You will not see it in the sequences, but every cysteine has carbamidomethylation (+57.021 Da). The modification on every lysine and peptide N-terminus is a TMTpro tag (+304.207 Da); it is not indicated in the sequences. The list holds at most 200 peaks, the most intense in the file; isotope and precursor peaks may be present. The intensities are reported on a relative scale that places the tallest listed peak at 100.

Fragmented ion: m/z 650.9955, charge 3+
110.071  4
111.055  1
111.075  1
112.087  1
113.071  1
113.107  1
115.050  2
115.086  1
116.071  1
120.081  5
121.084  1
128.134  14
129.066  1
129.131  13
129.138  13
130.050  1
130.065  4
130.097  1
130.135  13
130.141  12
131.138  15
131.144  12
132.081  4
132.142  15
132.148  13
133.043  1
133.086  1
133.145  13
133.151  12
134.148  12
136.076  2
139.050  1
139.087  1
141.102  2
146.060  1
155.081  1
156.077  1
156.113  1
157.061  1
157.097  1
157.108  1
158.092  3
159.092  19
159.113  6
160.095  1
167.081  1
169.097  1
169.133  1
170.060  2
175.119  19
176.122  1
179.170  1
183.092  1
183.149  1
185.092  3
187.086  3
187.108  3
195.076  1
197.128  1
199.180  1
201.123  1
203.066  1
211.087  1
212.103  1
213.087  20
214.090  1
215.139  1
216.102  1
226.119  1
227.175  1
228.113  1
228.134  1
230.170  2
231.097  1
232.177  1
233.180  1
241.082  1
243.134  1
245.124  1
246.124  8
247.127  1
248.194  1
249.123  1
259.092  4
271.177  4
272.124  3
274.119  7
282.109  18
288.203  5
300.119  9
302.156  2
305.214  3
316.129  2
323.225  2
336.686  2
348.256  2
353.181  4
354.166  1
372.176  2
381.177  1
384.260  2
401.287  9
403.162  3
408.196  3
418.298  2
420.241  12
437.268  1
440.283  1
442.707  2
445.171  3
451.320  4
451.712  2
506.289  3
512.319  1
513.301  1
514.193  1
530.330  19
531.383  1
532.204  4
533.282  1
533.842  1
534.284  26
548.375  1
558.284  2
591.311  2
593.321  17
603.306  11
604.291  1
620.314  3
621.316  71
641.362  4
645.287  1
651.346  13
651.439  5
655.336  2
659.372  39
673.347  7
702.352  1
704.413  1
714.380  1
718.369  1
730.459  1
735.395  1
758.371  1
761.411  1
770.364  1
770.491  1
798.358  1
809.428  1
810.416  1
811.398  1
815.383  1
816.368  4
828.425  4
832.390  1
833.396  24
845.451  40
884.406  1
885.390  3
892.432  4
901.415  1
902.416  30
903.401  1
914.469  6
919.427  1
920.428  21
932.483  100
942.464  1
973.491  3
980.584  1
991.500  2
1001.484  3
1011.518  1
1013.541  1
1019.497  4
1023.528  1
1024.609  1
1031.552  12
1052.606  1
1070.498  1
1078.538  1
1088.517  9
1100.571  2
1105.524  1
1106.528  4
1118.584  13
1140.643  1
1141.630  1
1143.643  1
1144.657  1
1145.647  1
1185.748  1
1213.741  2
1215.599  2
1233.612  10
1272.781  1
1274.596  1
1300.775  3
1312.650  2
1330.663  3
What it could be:
1. DNSPDSVSWEELLR	very high
Formula: C78[13C]7H132N20[15N]2O30
Mass error: -0.4 ppm
Share of listed intensity explained: 85%
Bond coverage: 13 of 13
Residues the ladder does not order: none
Annotation: 932.483 is y7, 621.316 is b3, 845.451 is y6, 659.372 is y5, 902.416 is b6-H2O, 534.284 is b2, 833.396 is b5, 920.428 is b6, 213.087 is int(PD), 159.092 is imm(W), 530.330 is y4, 175.119 is y1, 282.109 is int(SPD-H2O), 593.321 is a3, 131.138 is tag reporter, 132.142 is tag reporter, 128.134 is tag reporter, 1118.584 is y9, 130.135 is tag reporter, 133.145 is tag reporter, 129.131 is tag reporter, 129.138 is tag reporter, 132.148 is tag reporter, 131.144 is tag reporter, 420.241 is b1, 133.151 is tag reporter, 130.141 is tag reporter, 134.148 is tag reporter, 1031.552 is y8, 603.306 is b3-H2O, 1233.612 is y10, 300.119 is int(SPD), 1088.517 is b8-H2O, 401.287 is y3, 246.124 is int(SW-CO), 274.119 is int(SW), 914.469 is y7-H2O, 159.113 is int(SV-CO), 288.203 is y2, 828.425 is y6-NH3, 271.177 is y2-NH3, 532.204 is int(SWEE), 1019.497 is b7, 816.368 is b5-NH3, 641.362 is y5-H2O, 892.432 is a6, 259.092 is int(EE), 1106.528 is b8, 1330.663 is y11, 403.162 is int(SWE), 1001.484 is b7-H2O, 305.214 is cleaved tag, 185.092 is int(SP), 506.289 is a2, 445.171 is int(WEE), 158.092 is y1-NH3, 187.108 is int(SV), 991.500 is a7, 1215.599 is y10-H2O, 372.176 is int(EEL), 316.129 is int(WE), 384.260 is y3-NH3, 1100.571 is y9-H2O, 1312.650 is y11-H2O, 512.319 is y4-H2O, 604.291 is b3-NH3, 243.134 is int(EL), 1013.541 is y8-H2O, 513.301 is y4-NH3, 160.095 is imm(W) 13C, 199.180 is int(LL-CO), 354.166 is int(EEL-H2O), 903.401 is b6-NH3, 203.066 is int(DS), 112.087 is imm(R-NH3), 214.090 is int(PD) 13C, 241.082 is int(EE-H2O), 1274.596 is b9-H2O, 167.081 is int(SP-H2O), 227.175 is int(LL), 169.097 is int(SV-H2O), 157.097 is int(SP-CO), 815.383 is b5-H2O, 215.139 is int(EL-CO), 157.108 is y1-H2O, 231.097 is int(EE-CO), 176.122 is y1 13C, 718.369 is b4, 1078.538 is a8, 247.127 is int(SW-CO) 13C

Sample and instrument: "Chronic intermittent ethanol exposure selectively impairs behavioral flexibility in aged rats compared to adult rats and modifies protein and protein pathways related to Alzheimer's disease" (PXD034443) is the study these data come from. Taxonomy: Rattus norvegicus. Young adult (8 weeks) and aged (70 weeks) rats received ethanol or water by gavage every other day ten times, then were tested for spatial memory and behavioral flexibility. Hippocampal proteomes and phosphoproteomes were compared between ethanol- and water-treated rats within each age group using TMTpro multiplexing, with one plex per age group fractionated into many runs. Conditions of this sample: material: hippocampus; time: aged (70 weeks old at start); tmt mix: ethanol gavage and water gavage rats; fraction: 16. Digestion: trypsin. Acquired on Q Exactive HF.